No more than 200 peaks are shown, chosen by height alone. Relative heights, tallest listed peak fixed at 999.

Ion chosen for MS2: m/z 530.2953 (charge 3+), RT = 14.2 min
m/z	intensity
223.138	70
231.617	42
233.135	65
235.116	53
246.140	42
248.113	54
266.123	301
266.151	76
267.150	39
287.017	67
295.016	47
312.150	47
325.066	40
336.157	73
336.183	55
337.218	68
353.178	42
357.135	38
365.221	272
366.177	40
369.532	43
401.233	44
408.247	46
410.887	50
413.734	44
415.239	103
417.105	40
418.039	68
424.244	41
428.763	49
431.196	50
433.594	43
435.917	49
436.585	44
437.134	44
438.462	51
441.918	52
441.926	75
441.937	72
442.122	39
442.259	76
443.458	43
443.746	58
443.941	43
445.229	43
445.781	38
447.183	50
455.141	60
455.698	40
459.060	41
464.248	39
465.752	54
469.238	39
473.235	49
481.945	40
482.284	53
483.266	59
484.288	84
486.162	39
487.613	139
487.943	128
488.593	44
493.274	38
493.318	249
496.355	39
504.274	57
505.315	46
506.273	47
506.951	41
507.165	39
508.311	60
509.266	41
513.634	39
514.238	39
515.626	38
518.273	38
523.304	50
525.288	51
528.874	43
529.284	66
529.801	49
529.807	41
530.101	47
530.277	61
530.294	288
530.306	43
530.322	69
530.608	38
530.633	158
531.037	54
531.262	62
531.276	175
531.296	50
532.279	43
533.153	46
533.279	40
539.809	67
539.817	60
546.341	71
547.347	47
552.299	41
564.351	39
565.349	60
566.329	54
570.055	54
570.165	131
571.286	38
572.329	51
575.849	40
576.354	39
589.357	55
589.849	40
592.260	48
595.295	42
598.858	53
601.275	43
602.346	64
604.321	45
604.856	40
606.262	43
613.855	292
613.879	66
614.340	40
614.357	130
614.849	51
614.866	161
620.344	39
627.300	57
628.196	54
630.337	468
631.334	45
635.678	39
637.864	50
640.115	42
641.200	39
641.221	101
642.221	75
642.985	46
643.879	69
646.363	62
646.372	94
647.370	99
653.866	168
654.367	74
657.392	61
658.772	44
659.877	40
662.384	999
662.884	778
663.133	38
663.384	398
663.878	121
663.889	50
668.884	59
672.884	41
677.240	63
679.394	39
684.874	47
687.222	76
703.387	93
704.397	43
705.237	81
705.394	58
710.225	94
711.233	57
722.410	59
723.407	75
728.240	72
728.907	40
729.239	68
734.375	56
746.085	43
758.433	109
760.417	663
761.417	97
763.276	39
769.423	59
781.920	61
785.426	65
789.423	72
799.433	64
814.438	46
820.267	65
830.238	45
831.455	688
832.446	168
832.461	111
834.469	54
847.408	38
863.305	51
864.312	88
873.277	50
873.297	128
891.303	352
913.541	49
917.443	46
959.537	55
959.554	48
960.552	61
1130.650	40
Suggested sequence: AGHPPAVKAGGMRIVQ (0.90)
Modified residues: none
Formula: C69H117N23O18S
Error: -1.7 ppm
Share of listed intensity explained: 44%
Cleavages seen: 8 of 15
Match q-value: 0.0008
Source protein: Death-associated protein 1 (Dap, Q91XC8)
Residues the ladder does not order: A1-G2, P5-V7, M12-Q16
Annotation: {"662.38": "y13++", "662.88": "y13++ 13C", "831.46": "y8+", "760.42": "y7+", "630.34": "b7+", "663.38": "y13++ 13C2", "266.12": "b3+", "613.86": "y12++", "530.29": "precursor+++", "365.22": "internal PPAV", "493.32": "internal PPAVK", "653.87": "y13-NH3++", "487.61": "y14+++", "614.36": "y12++ 13C", "487.94": "y14+++ 13C", "832.46": "y8+ 13C", "758.43": "b8+", "415.24": "b9++", "761.42": "y7+ 13C", "646.37": "y5+", "703.39": "y6+", "266.15": "internal PPA", "442.26": "y13+++ 13C", "441.93": "y13+++", "654.37": "y13-NH3++ 13C", "602.35": "a7+", "722.41": "y14-NH3++", "443.75": "b10++", "959.54": "y9+", "248.11": "b3-H2O+", "663.89": "y13++ 13C3", "814.44": "y8-NH3+", "401.23": "internal MRI", "704.40": "y6+ 13C", "564.35": "internal PPAVKA"}

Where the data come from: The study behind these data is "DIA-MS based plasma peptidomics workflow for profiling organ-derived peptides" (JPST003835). The sample was prepared from Mus musculus. Experimental condition: material: pancreas; extract: endogenous peptide extract. The samples were not digested with a protease. Run on timsTOF HT.